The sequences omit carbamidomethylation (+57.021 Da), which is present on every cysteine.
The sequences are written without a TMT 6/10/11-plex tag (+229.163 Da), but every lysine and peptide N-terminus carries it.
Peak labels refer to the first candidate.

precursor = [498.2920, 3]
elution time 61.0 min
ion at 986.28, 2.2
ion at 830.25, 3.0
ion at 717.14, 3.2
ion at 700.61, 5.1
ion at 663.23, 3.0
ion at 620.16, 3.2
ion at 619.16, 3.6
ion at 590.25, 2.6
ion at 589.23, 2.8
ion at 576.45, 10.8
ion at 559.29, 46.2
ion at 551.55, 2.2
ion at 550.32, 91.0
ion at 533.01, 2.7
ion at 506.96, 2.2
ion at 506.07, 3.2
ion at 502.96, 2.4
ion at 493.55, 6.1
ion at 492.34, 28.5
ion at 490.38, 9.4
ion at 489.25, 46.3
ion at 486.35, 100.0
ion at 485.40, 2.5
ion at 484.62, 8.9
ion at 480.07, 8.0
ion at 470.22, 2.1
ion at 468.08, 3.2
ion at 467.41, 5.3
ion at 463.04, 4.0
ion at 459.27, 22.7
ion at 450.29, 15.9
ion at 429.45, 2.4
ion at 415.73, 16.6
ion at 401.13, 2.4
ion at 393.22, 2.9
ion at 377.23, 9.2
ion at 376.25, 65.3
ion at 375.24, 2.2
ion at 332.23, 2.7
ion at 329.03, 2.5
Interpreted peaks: 332.23 (y4(2+)), 376.25 (y1), 377.23 (y1 13C), 415.73 (b6(2+)), 450.29 (b7-H2O(2+)), 459.27 (b7(2+)), 489.25 (y2), 490.38 (y2 13C), 492.34 (p-H2O(3+)), 550.32 (b9-H2O(2+)), 559.29 (b9(2+)), 576.45 (y3), 663.23 (y4), 717.14 (b5), 830.25 (b6)
Call: DSAVDLSSLK (99%)
Modified residues: only the fixed ones
Theoretical neutral mass: 1491.8550 Da
Intensity explained: 67%
Cleavages seen: 5 of 9
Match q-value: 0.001
Protein: Protein bassoon (Bsn, O88737)
Position in protein: 2016-2025
Protein's organism: Mus musculus
Residues the ladder does not order: D1-D5

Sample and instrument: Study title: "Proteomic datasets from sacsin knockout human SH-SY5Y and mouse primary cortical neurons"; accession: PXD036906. Origin (species): Mus musculus. The digest was prepared with trypsin. Precursor fragmentation: CID. MS2 resolution: low (0.5 m/z tolerance).